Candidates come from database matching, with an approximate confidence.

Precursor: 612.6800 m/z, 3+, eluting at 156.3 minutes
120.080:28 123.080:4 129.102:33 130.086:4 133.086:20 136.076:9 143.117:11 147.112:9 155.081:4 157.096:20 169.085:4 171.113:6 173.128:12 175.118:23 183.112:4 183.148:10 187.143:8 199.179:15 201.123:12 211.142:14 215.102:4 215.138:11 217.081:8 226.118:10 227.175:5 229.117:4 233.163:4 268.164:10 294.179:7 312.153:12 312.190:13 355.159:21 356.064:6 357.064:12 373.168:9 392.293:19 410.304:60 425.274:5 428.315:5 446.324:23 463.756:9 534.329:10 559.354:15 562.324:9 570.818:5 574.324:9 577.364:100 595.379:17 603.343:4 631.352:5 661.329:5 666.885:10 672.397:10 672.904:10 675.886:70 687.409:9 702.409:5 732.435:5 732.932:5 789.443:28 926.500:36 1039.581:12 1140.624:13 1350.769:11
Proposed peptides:
1) (+43.01)-LSEIPLTLHSVSELVR: 90%
Modified residues: carbamylation on the N-terminus
Precursor error: +1.6 ppm
Explained intensity: 39%
Cleavages seen: 10 of 15
Protein: Tyrosine-protein kinase BAZ1B (BAZ1B, Q9UIG0)
Taxon: Homo sapiens
Neutral mass: 1835.018 Da
Residues whose order the peaks leave open: S2-E3, P5-L6, S12-V15
Fragment ions: 129.102 -> a1; 157.096 -> b1; 175.118 -> y1; 226.118 -> b2-H2O; 294.179 -> int. PLT-H2O; 312.190 -> int. PLT; 355.159 -> b3-H2O; 373.168 -> b3; 425.274 -> int. IPLT; 463.756 -> y8^2; 570.818 -> y10^2; 603.343 -> y5; 666.885 -> y12-H2O^2; 675.886 -> y12^2; 702.409 -> y6; 732.435 -> y13^2; 732.932 -> y13^2+i; 789.443 -> y7; 926.500 -> y8; 1039.581 -> y9; 1140.624 -> y10; 1350.769 -> y12

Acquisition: Origin (species): Homo sapiens. Conditions of this sample: run type: fraction series; strain: HEK293; material: cells; dose: 1 mg peptide; fraction: 02. Enzymatic digestion was performed using trypsin. Fragment ions were generated by HCD.